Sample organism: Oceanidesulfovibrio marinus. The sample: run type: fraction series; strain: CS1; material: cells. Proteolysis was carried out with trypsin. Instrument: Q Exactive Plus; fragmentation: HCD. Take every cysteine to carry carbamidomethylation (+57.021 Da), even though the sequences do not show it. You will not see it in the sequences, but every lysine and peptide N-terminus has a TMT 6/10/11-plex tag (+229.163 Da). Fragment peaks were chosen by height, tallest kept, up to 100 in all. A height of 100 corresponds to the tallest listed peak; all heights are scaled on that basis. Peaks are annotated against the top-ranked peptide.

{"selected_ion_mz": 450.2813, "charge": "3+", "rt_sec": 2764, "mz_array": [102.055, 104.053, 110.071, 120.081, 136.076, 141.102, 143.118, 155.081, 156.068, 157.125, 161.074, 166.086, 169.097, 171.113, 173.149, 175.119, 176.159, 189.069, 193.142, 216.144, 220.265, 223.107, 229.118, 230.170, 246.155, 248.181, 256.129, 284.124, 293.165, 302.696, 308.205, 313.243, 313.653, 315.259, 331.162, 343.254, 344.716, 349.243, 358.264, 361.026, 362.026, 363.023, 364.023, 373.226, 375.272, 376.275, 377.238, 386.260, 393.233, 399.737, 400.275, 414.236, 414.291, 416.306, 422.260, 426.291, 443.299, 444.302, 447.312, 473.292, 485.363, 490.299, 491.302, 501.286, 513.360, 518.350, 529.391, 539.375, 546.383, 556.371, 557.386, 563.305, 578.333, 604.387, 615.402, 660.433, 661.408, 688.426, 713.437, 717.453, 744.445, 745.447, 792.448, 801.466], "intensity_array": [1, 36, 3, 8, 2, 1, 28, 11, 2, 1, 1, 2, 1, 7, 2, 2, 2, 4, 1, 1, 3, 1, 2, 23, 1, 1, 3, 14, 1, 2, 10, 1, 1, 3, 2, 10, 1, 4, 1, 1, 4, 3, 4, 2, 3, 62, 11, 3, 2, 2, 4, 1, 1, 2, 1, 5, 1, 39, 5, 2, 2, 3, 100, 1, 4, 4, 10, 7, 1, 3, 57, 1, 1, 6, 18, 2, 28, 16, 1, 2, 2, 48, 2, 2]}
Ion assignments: imm M (104.053), int. GI-CO (143.118), int. MG-CO (161.074), int. GI (171.113), int. MG (189.069), int. ID (229.118), tag ion (230.170), y2²⁺ (246.155), y3²⁺ (302.696), a1 (315.259), b1 (343.254), y1-H2O (358.264), y1 (376.275), a2 (416.306), b2-H2O (426.291), b2 (444.302), y2-H2O (473.292), y2 (491.302), a3 (529.391), b3-H2O (539.375), b3 (557.386), y3 (604.387), a4 (660.433), y4 (661.408), b4 (688.426), a5 (717.453), b5 (745.447), y5 (792.448)
Shortlist:
1. LTIMGIDK (prob. 0.99)
PTMs: only the fixed ones | Elemental formula: C55[13C]8H111N11[15N]2O16S | Calculated monoisotopic mass: 1347.8202 Da | Precursor mass error: +1.4 ppm | Share of listed intensity explained: 74% | Backbone bonds with an ion: 7 of 7 | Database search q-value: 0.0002 | Organism: Oceanidesulfovibrio marinus | Measured neutral mass: 1347.822 Da | Residues the ladder does not order: none